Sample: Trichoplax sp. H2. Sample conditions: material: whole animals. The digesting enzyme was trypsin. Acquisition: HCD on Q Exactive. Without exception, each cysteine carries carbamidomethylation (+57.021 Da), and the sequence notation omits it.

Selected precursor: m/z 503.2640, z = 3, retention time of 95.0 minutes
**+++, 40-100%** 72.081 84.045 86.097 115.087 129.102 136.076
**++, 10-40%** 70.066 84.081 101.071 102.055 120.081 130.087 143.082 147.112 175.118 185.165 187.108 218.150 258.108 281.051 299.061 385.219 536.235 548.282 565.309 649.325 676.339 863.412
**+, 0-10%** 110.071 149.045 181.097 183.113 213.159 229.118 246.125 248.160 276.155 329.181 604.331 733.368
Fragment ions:
147.112 → y1
248.160 → y2
604.331 → y5
733.368 → y6
385.219 → b3
548.282 → b4
676.339 → b5
129.102 → y1-H2O
130.087 → y1-NH3
72.081 → immonium V
84.045 → immonium E-H2O
84.081 → immonium K-NH3
86.097 → immonium L/I
101.071 → immonium Q
102.055 → immonium E
136.076 → immonium Y
Match: RLDYQVEVEQTK (prob. 0.99)
Monoisotopic mass: 1506.7678 Da
Mass error: +1.6 ppm
Matched intensity: 58%
Backbone bonds with an ion: 7 of 11
Protein: ATP synthase subunit b (TRIADDRAFT_63741, B3RRP7)
Neutral mass: 1506.770 Da
Likely co-fragmented peptide: AADVLMEEK (2+, m/z 503.25): b2 143.082, b3 258.108, y2 276.155, y4 536.235, y5 649.325, y7 863.412